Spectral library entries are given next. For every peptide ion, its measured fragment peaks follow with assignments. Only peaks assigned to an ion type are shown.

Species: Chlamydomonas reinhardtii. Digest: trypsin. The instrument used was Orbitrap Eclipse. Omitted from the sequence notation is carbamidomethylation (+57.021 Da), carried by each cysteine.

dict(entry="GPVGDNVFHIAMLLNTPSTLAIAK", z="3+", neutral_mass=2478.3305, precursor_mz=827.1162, x=[155.081,218.150,254.150,400.748,442.266,462.222,470.262,515.356,518.764,554.283,619.803,621.378,639.310,676.345,732.887,789.908,790.413,790.910,800.487,821.113,821.447,840.432,901.535,997.567,998.553,1015.578,1036.523,1075.057,1107.558,1113.599,1128.663,1238.595,1351.684,1464.768], i=[15,8,11,16,9,7,8,6,9,9,17,7,6,33,42,6,9,12,96,35,100,22,30,8,9,61,10,6,10,9,27,22,9,6], label=["b2","y2","b3","y8 2+","y9-H2O 2+","b9 2+","int. PSTLA","y5","b10 2+","b11 2+","b12 2+","y12 2+","b7","b13 2+","b14 2+","b15 2+","b15 2+ isotope","b15 2+ 2nd isotope","y8","precursor-H2O 3+","precursor-NH3 3+","b16 2+","y9","y10-H2O","y10-NH3","y10","b10","b21 2+","b11","y21 2+","y11","b12","b13","b14"])
Probability: 99%

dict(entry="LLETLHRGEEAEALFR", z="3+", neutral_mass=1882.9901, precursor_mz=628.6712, x=[175.119,199.180,215.139,227.175,243.134,305.161,322.187,326.171,344.182,356.218,432.259,435.272,439.255,457.266,506.309,510.268,510.602,525.291,552.340,553.282,570.350,589.302,590.976,622.668,625.331,635.352,649.320,657.831,689.853,706.389,714.373,725.370,755.891,756.390,764.897,820.413,829.418,835.431,876.955,877.454,885.960,1021.495,1160.569], i=[5,41,2,20,3,2,2,1,2,3,1,2,2,2,8,1,2,2,1,10,1,7,12,7,1,3,2,23,2,6,14,3,2,2,43,13,100,3,1,3,22,7,2], label=["y1","a2","int. TL","b2","int. LE","y2-NH3","y2","int. LET-H2O","int. LET","b3","b7 2+","y3","b4-H2O","b4","y4","y13 3+","y13 3+ isotope","b9 2+","b5-H2O","y14 3+","b5","y10 2+","y15 3+","precursor-H2O 3+","b11 2+","y5","y11-NH3 2+","y11 2+","b12 2+","y6","y12 2+","b13 2+","y13-H2O 2+","y13-NH3 2+","y13 2+","y14-H2O 2+","y14 2+","y7","y15-H2O 2+","y15-NH3 2+","y15 2+","y9","y10-NH3"])
Probability: 99%